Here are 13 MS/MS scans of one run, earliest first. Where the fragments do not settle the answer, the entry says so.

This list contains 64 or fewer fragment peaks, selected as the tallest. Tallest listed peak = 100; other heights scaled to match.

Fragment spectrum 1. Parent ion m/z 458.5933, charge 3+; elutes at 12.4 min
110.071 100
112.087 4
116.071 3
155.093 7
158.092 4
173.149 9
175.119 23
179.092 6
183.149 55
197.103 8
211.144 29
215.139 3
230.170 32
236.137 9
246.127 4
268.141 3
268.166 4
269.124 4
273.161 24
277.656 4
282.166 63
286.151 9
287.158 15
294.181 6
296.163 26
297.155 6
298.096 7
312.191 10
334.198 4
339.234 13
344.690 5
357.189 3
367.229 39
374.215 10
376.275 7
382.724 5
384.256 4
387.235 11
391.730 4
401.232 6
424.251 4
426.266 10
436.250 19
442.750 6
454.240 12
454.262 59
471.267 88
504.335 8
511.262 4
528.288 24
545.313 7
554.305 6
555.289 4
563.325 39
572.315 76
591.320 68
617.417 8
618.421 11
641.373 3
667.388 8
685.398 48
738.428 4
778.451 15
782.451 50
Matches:
* [+229.1629]-HSHPLTPAQR at M+1	99%
Elemental formula: C57[13C]4H98N19[15N]O16
Monoisotopic mass: 1371.7574 Da
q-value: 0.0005
Species: Mus musculus
Stretches of unproven order: A8-Q9
Ions assigned: 175.119 -> y1, 374.215 -> y3, 471.267 -> y4, 236.137 -> y4²⁺, 572.315 -> y5, 685.398 -> y6, 782.451 -> y7, 391.730 -> y7²⁺, 367.229 -> b1, 454.262 -> b2, 591.320 -> b3, 296.163 -> b3²⁺, 344.690 -> b4²⁺, 401.232 -> b5²⁺, 158.092 -> y1-NH3, 286.151 -> y2-NH3, 357.189 -> y3-NH3, 454.240 -> y4-NH3, 554.305 -> y5-H2O, 555.289 -> y5-NH3, 277.656 -> y5-H2O²⁺, 667.388 -> y6-H2O, 334.198 -> y6-H2O²⁺, 382.724 -> y7-H2O²⁺, 436.250 -> b2-H2O, 287.158 -> b3-H2O²⁺, 442.750 -> b6-H2O²⁺, 339.234 -> a1, 426.266 -> a2, 563.325 -> a3, 183.149 -> internal-PL-CO, 211.144 -> internal-PL, 215.139 -> internal-LT, 294.181 -> internal-PLT-H2O, 297.155 -> internal-PAQ, 312.191 -> internal-PLT, 110.071 -> immonium H, 112.087 -> immonium R-NH3, 230.170 -> whole tag

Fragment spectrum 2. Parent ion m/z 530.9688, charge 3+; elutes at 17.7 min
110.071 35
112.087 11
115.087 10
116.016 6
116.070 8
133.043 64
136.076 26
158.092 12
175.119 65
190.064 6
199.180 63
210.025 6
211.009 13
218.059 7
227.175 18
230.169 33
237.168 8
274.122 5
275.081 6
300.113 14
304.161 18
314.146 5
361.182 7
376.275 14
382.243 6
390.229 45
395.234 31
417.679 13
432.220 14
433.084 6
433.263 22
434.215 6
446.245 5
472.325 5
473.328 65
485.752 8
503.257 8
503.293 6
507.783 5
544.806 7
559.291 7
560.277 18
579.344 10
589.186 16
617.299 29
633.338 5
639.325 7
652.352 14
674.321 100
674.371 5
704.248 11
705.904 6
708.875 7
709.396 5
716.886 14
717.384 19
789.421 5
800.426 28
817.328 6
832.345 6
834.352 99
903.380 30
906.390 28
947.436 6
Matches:
* YNRK[+229.1629]PAETNLR	99%
Elemental formula: C66[13C]4H116N21[15N]O20
Monoisotopic mass: 1589.8841 Da
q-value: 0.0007
Stretches of unproven order: Y1-R3, P5-E7, T8-N9
Ions assigned: 175.119 -> y1, 503.293 -> y4, 800.426 -> y7, 579.344 -> y8²⁺, 434.215 -> b3, 544.806 -> b7²⁺, 652.352 -> b9²⁺, 158.092 -> y1-NH3, 705.904 -> y10-NH3²⁺, 112.087 -> immonium R-NH3, 136.076 -> immonium Y, 230.169 -> whole tag

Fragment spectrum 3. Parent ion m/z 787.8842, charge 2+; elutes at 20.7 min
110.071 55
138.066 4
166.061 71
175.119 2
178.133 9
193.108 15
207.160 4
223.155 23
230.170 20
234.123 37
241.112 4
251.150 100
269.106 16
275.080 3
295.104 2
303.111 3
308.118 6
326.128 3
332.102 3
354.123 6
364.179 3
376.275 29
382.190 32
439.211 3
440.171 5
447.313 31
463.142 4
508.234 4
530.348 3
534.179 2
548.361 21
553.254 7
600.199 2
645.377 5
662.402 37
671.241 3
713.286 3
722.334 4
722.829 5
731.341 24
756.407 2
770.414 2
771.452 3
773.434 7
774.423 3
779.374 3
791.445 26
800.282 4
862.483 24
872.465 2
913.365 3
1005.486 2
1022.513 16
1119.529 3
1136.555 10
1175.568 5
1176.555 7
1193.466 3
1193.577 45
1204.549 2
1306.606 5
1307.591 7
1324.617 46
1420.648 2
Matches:
* IHMGNC[+57.0215]AENTAK[+229.1629]	99%
Elemental formula: C61[13C]4H108N19[15N]O21S2
Monoisotopic mass: 1573.7544 Da
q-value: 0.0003
Species: Mus musculus
Stretches of unproven order: none
Ions assigned: 376.275 -> y1, 447.313 -> y2, 548.361 -> y3, 662.402 -> y4, 791.445 -> y5, 862.483 -> y6, 1022.513 -> y7, 1136.555 -> y8, 1193.577 -> y9, 1324.617 -> y10, 731.341 -> y11²⁺, 251.150 -> b2, 382.190 -> b3, 439.211 -> b4, 553.254 -> b5, 713.286 -> b6, 913.365 -> b8, 530.348 -> y3-H2O, 645.377 -> y4-NH3, 773.434 -> y5-H2O, 774.423 -> y5-NH3, 1005.486 -> y7-NH3, 1119.529 -> y8-NH3, 1175.568 -> y9-H2O, 1176.555 -> y9-NH3, 1306.606 -> y10-H2O, 1307.591 -> y10-NH3, 722.334 -> y11-H2O²⁺, 722.829 -> y11-NH3²⁺, 364.179 -> b3-H2O, 223.155 -> a2, 779.374 -> parent-NH3²⁺, 241.112 -> internal-HM-CO, 269.106 -> internal-HM, 275.080 -> internal-NC[+57.0215], 303.111 -> internal-MGN, 326.128 -> internal-HMG, 332.102 -> internal-GNC[+57.0215], 440.171 -> internal-HMGN, 463.142 -> internal-MGNC[+57.0215], 110.071 -> immonium H, 230.170 -> whole tag

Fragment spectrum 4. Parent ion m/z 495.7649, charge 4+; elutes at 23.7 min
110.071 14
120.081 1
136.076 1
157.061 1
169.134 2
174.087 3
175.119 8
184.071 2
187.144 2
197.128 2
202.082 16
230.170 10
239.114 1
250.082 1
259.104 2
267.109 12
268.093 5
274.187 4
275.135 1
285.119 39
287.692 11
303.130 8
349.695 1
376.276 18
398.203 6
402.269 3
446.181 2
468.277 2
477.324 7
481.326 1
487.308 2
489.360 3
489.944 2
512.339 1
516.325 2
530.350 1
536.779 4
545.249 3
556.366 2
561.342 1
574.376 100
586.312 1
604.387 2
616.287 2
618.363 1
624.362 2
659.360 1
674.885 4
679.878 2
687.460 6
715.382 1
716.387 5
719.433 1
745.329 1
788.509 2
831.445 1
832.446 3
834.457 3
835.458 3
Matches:
* C[+57.0215]REVAENC[+57.0215]K[+229.1629]DIK[+229.1629]	90%
Elemental formula: C76[13C]8H144N22[15N]2O26S2
Monoisotopic mass: 1979.0334 Da
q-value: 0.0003
Species: Mus musculus
Stretches of unproven order: C1-E3
Ions assigned: 376.276 -> y1, 489.360 -> y2, 604.387 -> y3, 481.326 -> y4²⁺, 561.342 -> y5²⁺, 618.363 -> y6²⁺, 446.181 -> b3, 545.249 -> b4, 616.287 -> b5, 745.329 -> b6, 230.170 -> whole tag

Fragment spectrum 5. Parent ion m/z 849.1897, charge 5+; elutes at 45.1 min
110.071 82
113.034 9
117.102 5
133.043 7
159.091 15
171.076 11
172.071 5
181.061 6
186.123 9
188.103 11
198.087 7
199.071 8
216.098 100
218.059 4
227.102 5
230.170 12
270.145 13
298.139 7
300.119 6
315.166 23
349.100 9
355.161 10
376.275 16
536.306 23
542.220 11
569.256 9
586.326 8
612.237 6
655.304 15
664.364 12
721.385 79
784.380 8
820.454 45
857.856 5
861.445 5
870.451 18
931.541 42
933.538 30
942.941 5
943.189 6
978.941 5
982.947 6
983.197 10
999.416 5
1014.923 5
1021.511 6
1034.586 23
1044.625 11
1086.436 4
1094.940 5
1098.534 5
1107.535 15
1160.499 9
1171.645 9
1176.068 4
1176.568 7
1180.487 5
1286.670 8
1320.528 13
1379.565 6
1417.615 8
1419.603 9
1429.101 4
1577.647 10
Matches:
* TNVC[+57.0215]GMIQGTRDDADWAHGDSSQPEQVDHTLVGQC[+57.0215]K[+229.1629]	90%
Elemental formula: C171[13C]4H274N53[15N]O63S3
Monoisotopic mass: 4240.9163 Da
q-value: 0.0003
Species: Mus musculus
Stretches of unproven order: T1-N2, C4-A17, G19-D20, S21-Q23, P24-Q26
Ions assigned: 376.275 -> y1, 536.306 -> y2, 664.364 -> y3, 721.385 -> y4, 820.454 -> y5, 933.538 -> y6, 1034.586 -> y7, 1171.645 -> y8, 586.326 -> y8²⁺, 1286.670 -> y9, 870.451 -> y13²⁺, 1021.511 -> y16²⁺, 1107.535 -> y18²⁺, 1176.068 -> y19²⁺, 784.380 -> y19³⁺, 216.098 -> b2, 315.166 -> b3, 1429.101 -> b26²⁺, 861.445 -> y13-H2O²⁺, 1098.534 -> y18-H2O²⁺, 198.087 -> b2-H2O, 199.071 -> b2-NH3, 298.139 -> b3-NH3, 188.103 -> a2, 218.059 -> internal-C[+57.0215]G, 227.102 -> internal-PE, 349.100 -> internal-C[+57.0215]GM, 355.161 -> internal-QPE, 569.256 -> internal-PEQVD, 110.071 -> immonium H, 133.043 -> immonium C(cam), 159.091 -> immonium W, 230.170 -> whole tag, 1176.568 -> y19²⁺ isotope

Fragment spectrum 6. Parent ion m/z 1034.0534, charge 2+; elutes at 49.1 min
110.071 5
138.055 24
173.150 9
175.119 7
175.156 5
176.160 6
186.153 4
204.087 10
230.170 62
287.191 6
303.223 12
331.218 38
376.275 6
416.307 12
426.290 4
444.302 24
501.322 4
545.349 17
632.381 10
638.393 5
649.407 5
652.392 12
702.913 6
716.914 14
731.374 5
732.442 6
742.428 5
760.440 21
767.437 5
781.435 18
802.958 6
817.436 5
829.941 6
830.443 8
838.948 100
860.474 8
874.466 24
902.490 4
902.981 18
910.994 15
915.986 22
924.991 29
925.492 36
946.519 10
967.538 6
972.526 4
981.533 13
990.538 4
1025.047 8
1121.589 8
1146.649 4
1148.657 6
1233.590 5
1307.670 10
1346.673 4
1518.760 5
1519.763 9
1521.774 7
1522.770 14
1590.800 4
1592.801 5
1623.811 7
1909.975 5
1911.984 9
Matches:
* [+229.1629]-TITSQWK[+229.1629]EEDATLS	99%
Elemental formula: C85[13C]8H149N19[15N]2O31
Monoisotopic mass: 2066.0937 Da
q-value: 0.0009
Species: Mus musculus
Stretches of unproven order: none
Ions assigned: 1121.589 -> y8, 1307.670 -> y9, 1522.770 -> y11, 1623.811 -> y12, 331.218 -> b1, 444.302 -> b2, 545.349 -> b3, 632.381 -> b4, 760.440 -> b5, 946.519 -> b6, 652.392 -> b7²⁺, 716.914 -> b8²⁺, 781.435 -> b9²⁺, 838.948 -> b10²⁺, 874.466 -> b11²⁺, 924.991 -> b12²⁺, 981.533 -> b13²⁺, 426.290 -> b2-H2O, 742.428 -> b5-H2O, 829.941 -> b10-H2O²⁺, 830.443 -> b10-NH3²⁺, 915.986 -> b12-H2O²⁺, 972.526 -> b13-H2O²⁺, 303.223 -> a1, 416.307 -> a2, 732.442 -> a5, 1025.047 -> parent-H2O²⁺, 731.374 -> internal-K[+229.1629]EED, 230.170 -> whole tag, 925.492 -> b12²⁺ isotope

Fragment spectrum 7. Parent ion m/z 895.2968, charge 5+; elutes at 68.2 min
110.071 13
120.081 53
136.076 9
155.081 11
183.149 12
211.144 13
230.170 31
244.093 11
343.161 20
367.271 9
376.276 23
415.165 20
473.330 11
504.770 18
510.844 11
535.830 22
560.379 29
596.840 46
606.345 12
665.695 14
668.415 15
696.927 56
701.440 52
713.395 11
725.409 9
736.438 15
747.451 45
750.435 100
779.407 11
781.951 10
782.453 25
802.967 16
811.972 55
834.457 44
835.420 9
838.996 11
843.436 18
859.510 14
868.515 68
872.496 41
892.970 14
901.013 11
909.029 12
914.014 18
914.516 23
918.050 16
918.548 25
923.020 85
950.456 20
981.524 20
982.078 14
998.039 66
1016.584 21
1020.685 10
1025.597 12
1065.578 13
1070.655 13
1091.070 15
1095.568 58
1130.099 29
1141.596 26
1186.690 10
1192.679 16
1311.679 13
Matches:
* [+229.1629]-GQYQEK[+229.1629]PPLPFTPGM[+15.9949]EFSGAVLETGTDVSTVK[+229.1629]K[+229.1629] at M+1	65%
* [+229.1629]-GQYQEK[+229.1629]PPLPFTP[+15.9949]GMEFSGAVLETGTDVSTVK[+229.1629]K[+229.1629] at M+1	20%
The doubt is over which residue is modified.
Species: Mus musculus
Ions assigned under the best match: 376.276 -> y1, 367.271 -> y2²⁺, 1020.685 -> y5, 510.844 -> y5²⁺, 560.379 -> y6²⁺, 668.415 -> y8²⁺, 696.927 -> y9²⁺, 747.451 -> y10²⁺, 811.972 -> y11²⁺, 868.515 -> y12²⁺, 918.050 -> y13²⁺, 982.078 -> y15²⁺, 1025.597 -> y16²⁺, 835.420 -> b5, 1192.679 -> b6, 596.840 -> b6²⁺, 750.435 -> b9²⁺, 872.496 -> b11²⁺, 923.020 -> b12²⁺, 802.967 -> y11-H2O²⁺, 859.510 -> y12-H2O²⁺, 1016.584 -> y16-H2O²⁺, 914.014 -> b12-H2O²⁺, 155.081 -> internal-PG, 183.149 -> internal-PL-CO, 211.144 -> internal-PL, 120.081 -> immonium F, 136.076 -> immonium Y, 230.170 -> whole tag, 914.516 -> b12-H2O²⁺ isotope, 918.548 -> y13²⁺ isotope

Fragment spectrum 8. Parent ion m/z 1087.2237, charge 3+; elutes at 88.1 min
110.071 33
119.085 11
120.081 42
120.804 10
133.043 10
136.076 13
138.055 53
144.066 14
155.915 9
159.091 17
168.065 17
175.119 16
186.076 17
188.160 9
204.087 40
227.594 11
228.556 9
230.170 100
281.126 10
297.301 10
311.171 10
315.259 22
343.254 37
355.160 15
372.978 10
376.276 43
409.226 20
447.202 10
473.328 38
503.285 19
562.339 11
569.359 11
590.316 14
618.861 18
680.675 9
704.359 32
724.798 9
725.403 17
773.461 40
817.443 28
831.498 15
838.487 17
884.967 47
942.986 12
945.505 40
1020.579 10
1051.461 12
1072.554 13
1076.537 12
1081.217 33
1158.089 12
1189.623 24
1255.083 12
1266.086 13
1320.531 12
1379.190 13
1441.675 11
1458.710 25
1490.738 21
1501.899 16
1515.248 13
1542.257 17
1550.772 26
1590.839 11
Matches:
* [+229.1629]-LC[+57.0215]SNIQMLWDQTSSEIREIYGEK[+229.1629] at M+1	99%
Elemental formula: C136[13C]8H230N34[15N]2O45S2
Monoisotopic mass: 3257.6466 Da
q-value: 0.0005
Species: Mus musculus
Stretches of unproven order: W9-D10, Q11-E15, I16-E18, G21-E22
Ions assigned: 376.276 -> y1, 562.339 -> y3, 725.403 -> y4, 838.487 -> y5, 618.861 -> y8²⁺, 884.967 -> y13²⁺, 1458.710 -> y22²⁺, 343.254 -> b1, 503.285 -> b2, 590.316 -> b3, 704.359 -> b4, 817.443 -> b5, 945.505 -> b6, 1076.537 -> b7, 1189.623 -> b8, 1490.738 -> b10, 315.259 -> a1, 1081.217 -> parent-NH3³⁺, 133.043 -> immonium C(cam), 136.076 -> immonium Y, 159.091 -> immonium W, 230.170 -> whole tag

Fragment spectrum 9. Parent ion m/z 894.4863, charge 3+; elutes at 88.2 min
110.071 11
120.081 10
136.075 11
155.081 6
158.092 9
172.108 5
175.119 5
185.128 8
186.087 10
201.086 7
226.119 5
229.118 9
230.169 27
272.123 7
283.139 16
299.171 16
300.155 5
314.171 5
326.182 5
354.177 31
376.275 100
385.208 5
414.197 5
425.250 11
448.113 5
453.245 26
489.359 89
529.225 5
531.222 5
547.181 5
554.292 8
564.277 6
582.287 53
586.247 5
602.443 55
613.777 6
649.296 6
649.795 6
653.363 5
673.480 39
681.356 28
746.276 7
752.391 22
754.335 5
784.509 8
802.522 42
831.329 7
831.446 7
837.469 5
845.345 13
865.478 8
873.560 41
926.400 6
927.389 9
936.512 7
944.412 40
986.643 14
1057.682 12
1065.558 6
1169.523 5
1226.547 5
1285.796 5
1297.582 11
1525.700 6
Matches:
* NAIDDGC[+57.0215]VVPGAGAVEVALAEALIK[+229.1629]	99%
Elemental formula: C114[13C]4H198N29[15N]O38S
Monoisotopic mass: 2680.4309 Da
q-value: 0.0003
Species: Mus musculus
Stretches of unproven order: N1-A2, P10-A12
Ions assigned: 376.275 -> y1, 489.359 -> y2, 602.443 -> y3, 673.480 -> y4, 802.522 -> y5, 873.560 -> y6, 986.643 -> y7, 1057.682 -> y8, 1285.796 -> y10, 186.087 -> b2, 299.171 -> b3, 414.197 -> b4, 529.225 -> b5, 586.247 -> b6, 746.276 -> b7, 845.345 -> b8, 944.412 -> b9, 1169.523 -> b12, 1226.547 -> b13, 1297.582 -> b14, 1525.700 -> b16, 784.509 -> y5-H2O, 926.400 -> b9-H2O, 927.389 -> b9-NH3, 158.092 -> a2, 155.081 -> internal-PG, 185.128 -> internal-AI, 201.086 -> internal-AE, 226.119 -> internal-PGA, 229.118 -> internal-ID, 272.123 -> internal-AEA, 283.139 -> internal-PGAG, 300.155 -> internal-AID, 314.171 -> internal-LAE, 354.177 -> internal-PGAGA, 385.208 -> internal-ALAE, 448.113 -> internal-DDGC[+57.0215], 453.245 -> internal-PGAGAV, 230.169 -> whole tag

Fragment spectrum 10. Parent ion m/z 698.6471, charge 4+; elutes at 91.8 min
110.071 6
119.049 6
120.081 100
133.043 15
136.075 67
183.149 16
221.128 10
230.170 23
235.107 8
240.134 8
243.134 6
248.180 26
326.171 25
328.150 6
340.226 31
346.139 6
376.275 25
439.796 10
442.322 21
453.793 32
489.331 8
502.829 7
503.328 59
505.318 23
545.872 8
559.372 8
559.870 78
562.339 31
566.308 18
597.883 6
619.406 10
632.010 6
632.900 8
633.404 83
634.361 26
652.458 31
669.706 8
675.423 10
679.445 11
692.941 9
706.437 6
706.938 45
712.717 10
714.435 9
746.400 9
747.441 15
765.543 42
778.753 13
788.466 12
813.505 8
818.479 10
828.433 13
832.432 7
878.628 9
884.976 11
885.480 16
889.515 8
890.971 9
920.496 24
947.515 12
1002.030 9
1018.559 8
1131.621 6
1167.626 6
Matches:
* [+229.1629]-TYMLFGSDRLELLAYLLGEK[+229.1629] at M+1	85%
Elemental formula: C124[13C]8H210N26[15N]2O35S
Monoisotopic mass: 2789.5443 Da
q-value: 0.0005
Species: Mus musculus
Stretches of unproven order: T1-F5, G6-L12
Ions assigned: 376.275 -> y1, 505.318 -> y2, 562.339 -> y3, 675.423 -> y4, 885.480 -> b5, 828.433 -> b12²⁺, 884.976 -> b13²⁺, 920.496 -> b14²⁺, 1002.030 -> b15²⁺, 1018.559 -> y16-NH3²⁺, 120.081 -> immonium F, 136.075 -> immonium Y, 230.170 -> whole tag

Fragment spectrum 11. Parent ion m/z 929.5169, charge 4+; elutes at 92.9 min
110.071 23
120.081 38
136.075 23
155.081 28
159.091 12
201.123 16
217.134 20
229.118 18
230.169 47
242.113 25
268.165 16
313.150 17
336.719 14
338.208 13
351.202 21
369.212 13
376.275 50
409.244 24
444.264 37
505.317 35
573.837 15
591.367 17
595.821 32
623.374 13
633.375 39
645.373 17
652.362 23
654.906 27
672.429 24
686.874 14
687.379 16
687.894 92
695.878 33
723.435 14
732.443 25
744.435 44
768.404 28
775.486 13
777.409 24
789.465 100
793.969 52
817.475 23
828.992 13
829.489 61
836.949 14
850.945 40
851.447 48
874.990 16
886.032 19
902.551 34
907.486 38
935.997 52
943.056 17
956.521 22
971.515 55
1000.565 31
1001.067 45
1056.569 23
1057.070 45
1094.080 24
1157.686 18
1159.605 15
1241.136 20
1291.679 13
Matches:
* [+229.1629]-VDPQLVDGHLSYFLGAIGMPGLTSLIGVQEK[+229.1629] at M+2	99%
Elemental formula: C164[13C]8H276N38[15N]2O48S
Monoisotopic mass: 3712.0316 Da
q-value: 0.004
Species: Mus musculus
Stretches of unproven order: V1-D2, P3-H9, I17-G18, M19-L25
Ions assigned: 376.275 -> y1, 505.317 -> y2, 633.375 -> y3, 732.443 -> y4, 789.465 -> y5, 902.551 -> y6, 444.264 -> b2, 595.821 -> b9²⁺, 652.362 -> b10²⁺, 695.878 -> b11²⁺, 777.409 -> b12²⁺, 850.945 -> b13²⁺, 907.486 -> b14²⁺, 935.997 -> b15²⁺, 971.515 -> b16²⁺, 1056.569 -> b18²⁺, 686.874 -> b11-H2O²⁺, 768.404 -> b12-H2O²⁺, 155.081 -> internal-PG, 201.123 -> internal-LS, 268.165 -> internal-PGL, 369.212 -> internal-PGLT, 110.071 -> immonium H, 120.081 -> immonium F, 136.075 -> immonium Y, 230.169 -> whole tag, 687.379 -> b11-H2O²⁺ isotope, 851.447 -> b13²⁺ isotope, 1057.070 -> b18²⁺ isotope

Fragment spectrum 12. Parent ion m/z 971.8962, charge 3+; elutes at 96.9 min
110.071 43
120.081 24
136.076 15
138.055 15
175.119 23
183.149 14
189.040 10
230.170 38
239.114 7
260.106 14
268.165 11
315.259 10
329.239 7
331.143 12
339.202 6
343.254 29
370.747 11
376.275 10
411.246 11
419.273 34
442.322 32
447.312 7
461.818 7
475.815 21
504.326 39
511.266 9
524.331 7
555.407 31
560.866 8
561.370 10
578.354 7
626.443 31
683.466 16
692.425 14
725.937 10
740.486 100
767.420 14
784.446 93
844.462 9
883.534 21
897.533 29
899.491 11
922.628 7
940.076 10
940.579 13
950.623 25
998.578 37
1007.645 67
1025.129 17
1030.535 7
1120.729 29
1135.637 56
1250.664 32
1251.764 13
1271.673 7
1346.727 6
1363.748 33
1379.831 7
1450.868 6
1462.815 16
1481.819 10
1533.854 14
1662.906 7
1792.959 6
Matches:
* [+229.1629]-LVLAGGPLGIMQAVLDHTIPYLHVR at M+1	99%
Elemental formula: C132[13C]4H223N34[15N]O33S
Monoisotopic mass: 2911.6673 Da
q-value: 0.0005
Species: Mus musculus
Stretches of unproven order: P7-L8, P20-Y21, H23-V24
Ions assigned: 175.119 -> y1, 411.246 -> y3, 524.331 -> y4, 784.446 -> y6, 897.533 -> y7, 998.578 -> y8, 1135.637 -> y9, 1250.664 -> y10, 1363.748 -> y11, 1462.815 -> y12, 1533.854 -> y13, 1792.959 -> y15, 343.254 -> b1, 442.322 -> b2, 555.407 -> b3, 626.443 -> b4, 683.466 -> b5, 740.486 -> b6, 950.623 -> b8, 1007.645 -> b9, 1120.729 -> b10, 1251.764 -> b11, 1379.831 -> b12, 1450.868 -> b13, 1346.727 -> y11-NH3, 315.259 -> a1, 922.628 -> a8, 239.114 -> internal-HT, 260.106 -> internal-MQ, 268.165 -> internal-GPL, 331.143 -> internal-MQA, 511.266 -> internal-PYLH, 110.071 -> immonium H, 136.076 -> immonium Y, 230.170 -> whole tag

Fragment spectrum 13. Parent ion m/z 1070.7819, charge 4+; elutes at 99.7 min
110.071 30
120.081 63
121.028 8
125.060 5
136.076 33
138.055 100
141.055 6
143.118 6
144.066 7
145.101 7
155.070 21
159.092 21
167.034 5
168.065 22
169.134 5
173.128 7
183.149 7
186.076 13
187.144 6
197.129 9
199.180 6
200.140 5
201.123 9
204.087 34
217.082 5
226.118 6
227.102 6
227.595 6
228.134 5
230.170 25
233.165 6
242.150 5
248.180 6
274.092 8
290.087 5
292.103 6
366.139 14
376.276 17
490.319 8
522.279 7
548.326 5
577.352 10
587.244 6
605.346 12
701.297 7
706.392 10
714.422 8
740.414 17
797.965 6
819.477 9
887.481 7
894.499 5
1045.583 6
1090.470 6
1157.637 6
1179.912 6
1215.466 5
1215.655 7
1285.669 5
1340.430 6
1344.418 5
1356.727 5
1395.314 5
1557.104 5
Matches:
* PEEVHHGEEEVETFAFQAEIAQLMSLIINTFYSNK[+229.1629]	90%
Elemental formula: C190[13C]4H292N45[15N]O61S
Monoisotopic mass: 4279.0986 Da
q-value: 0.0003
Species: Mus musculus
Stretches of unproven order: P1-E2, E3-E10, V11-E12, T13-I27, I28-T30
Ions assigned: 376.276 -> y1, 490.319 -> y2, 577.352 -> y3, 740.414 -> y4, 887.481 -> y5, 1215.655 -> y8, 227.102 -> b2, 587.244 -> b10²⁺, 701.297 -> b12²⁺, 110.071 -> immonium H, 120.081 -> immonium F, 136.076 -> immonium Y, 230.170 -> whole tag

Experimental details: The sample comes from Mus musculus. Sample conditions: strain: C57BL/6N; sex: male and female mixed in TMT set. Cleaved with trypsin. Run on Orbitrap Exploris 240, fragmented with HCD.